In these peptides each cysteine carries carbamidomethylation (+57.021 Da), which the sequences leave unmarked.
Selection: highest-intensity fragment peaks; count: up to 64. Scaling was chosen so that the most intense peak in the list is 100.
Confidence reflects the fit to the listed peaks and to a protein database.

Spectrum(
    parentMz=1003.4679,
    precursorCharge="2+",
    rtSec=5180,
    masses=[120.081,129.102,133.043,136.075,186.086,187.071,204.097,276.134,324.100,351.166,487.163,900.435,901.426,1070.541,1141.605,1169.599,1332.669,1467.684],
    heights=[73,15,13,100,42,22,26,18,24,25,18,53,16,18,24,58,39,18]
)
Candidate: ISRVEAEDLGVYYCFQG
Certainty: fairly confident, 90%
PTMs: only the fixed ones | Share of listed intensity explained: 92% | Cleavage: one end was not made by the enzyme | Stretches of unproven order: I1-D8, L9-G10, Y13-C14, Q16-G17
Assignments:
| m/z | ion |
|---|---|
| 120.081 | immonium F |
| 133.043 | immonium C(cam) |
| 136.075 | immonium Y |
| 186.086 | y(2)-H2O |
| 187.071 | y(2)-NH3 |
| 204.097 | y(2) |
| 276.134 | int FQ |
| 324.100 | int YC |
| 351.166 | y(3) |
| 487.163 | int YYC |
| 900.435 | b(8) |
| 1070.541 | b(10) |
| 1141.605 | a(11) |
| 1169.599 | b(11) |
| 1332.669 | b(12) |

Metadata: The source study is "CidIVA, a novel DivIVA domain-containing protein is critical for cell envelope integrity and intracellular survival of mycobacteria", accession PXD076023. FLAG immunoprecipitation from cell lysates; reduction with TCEP, alkylation with iodoacetamide, trypsin digestion 16 h at 37 °C, C18 cleanup; LC-MS/MS on Orbitrap, Proteome Discoverer results. Sample details: organism: Mycobacterium smegmatis; material: cell lysate immunoprecipitate; treatment: anti-FLAG pull-down; time: 12 h growth. Enzyme used for proteolysis: trypsin. Precursors were fragmented using HCD; instrument: orbitrap.